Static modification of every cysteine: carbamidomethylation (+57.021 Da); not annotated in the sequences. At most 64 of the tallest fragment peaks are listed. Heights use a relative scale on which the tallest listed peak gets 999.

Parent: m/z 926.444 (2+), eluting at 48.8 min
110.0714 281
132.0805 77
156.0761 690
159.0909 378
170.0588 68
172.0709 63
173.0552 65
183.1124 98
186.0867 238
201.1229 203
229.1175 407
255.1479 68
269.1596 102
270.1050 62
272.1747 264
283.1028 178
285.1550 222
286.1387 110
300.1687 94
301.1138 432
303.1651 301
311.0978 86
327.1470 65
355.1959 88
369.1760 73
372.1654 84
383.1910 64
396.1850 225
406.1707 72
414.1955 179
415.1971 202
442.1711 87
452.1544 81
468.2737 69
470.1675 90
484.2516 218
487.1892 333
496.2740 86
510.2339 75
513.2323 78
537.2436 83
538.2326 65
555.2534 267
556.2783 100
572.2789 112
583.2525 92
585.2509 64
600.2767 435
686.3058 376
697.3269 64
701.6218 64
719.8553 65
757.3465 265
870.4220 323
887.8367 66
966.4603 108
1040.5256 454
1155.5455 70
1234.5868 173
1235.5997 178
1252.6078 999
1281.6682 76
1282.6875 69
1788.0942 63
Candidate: LDGQWPDGLLASDNTLH (almost certain)
PTMs: none; Chemical formula: C81H122N22O28; Monoisotopic mass: 1850.8799 Da; Share of listed intensity explained: 69%; Protein match: Nectin-3 (NECTIN3, Q9NQS3); Protein's organism: Homo sapiens; Measured neutral mass: 1850.873 Da; Residues the ladder does not order: L1-D2, G8-L9, S12-D13, N14-T15
Annotated peaks: 1252.6078 is y12 | 156.0761 is y1 | 1040.5256 is y10 | 600.2767 is b5 | 301.1138 is int DGQ | 229.1175 is b2 | 159.0909 is immonium W | 686.3058 is y6 | 487.1892 is int DGQW | 870.4220 is y8 | 110.0714 is immonium H | 757.3465 is y7 | 186.0867 is int GQ | 396.1850 is b4-H2O | 484.2516 is y4 | 201.1229 is a2 | 414.1955 is b4 | 1235.5997 is b12-H2O | 1234.5868 is y12-H2O | 572.2789 is a5 | 286.1387 is b3 | 269.1596 is y2 | 583.2525 is b5-NH3 | 496.2740 is int PDGLL | 372.1654 is int GQW | 1155.5455 is y11 | 719.8553 is y13²⁺ | 173.0552 is int DG | 383.1910 is int PDGL | 697.3269 is b6 | 270.1050 is int PDG

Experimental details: organism=Homo sapiens. Note that fragmentation was by HCD.